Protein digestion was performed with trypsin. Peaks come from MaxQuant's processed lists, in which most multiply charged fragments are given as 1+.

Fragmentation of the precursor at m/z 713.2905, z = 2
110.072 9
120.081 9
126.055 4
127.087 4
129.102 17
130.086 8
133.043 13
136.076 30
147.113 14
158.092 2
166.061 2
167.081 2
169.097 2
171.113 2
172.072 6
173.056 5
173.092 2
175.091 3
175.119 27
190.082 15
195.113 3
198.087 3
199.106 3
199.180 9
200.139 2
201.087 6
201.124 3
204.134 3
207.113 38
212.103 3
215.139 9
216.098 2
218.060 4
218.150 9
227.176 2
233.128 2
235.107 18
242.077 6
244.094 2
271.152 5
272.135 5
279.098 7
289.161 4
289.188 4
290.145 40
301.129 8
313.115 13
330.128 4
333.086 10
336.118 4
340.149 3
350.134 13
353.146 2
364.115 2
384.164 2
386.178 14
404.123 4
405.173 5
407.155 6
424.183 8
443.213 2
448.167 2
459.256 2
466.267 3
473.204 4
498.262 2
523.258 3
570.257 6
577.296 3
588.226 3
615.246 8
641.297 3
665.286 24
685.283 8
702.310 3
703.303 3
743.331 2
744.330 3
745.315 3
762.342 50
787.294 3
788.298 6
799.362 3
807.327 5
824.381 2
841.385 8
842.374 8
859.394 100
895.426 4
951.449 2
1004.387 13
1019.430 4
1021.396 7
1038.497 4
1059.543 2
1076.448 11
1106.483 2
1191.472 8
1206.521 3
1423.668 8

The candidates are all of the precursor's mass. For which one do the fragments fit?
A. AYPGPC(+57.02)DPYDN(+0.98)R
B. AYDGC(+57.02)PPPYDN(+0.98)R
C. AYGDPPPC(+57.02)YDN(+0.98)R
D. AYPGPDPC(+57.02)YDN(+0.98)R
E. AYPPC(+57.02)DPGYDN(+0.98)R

The answer is AYDGC(+57.02)PPPYDN(+0.98)R, option B. Matched b and y ions: 7 for A, 13 for B, 8 for C, 6 for D and 6 for E.

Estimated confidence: 98%
What each peak is:
y1: 175.12
y2: 290.15
y3: 405.17
y5: 665.29
y6: 762.34
y7: 859.39
y8: 1019.43
y9: 1076.45
y10: 1191.47
b2: 235.11
b3: 350.13
b4: 407.16
b9: 1021.40
y1-NH3: 158.09
y2-H2O: 272.14
y6-H2O: 744.33
y6-NH3: 745.32
y7-H2O: 841.39
y7-NH3: 842.37
a2: 207.11
int(DG): 173.06
int(PP): 195.11
int(GC(+57.02)): 218.06
int(YD): 279.10
int(DGC(+57.02)): 333.09
int(YDG): 336.12
int(PPYD): 473.20
int(PPPYD): 570.26
int(PPYDN(+0.98)): 588.23
int(PPPYDN(+0.98)): 685.28
imm(C(cam)): 133.04
imm(Y): 136.08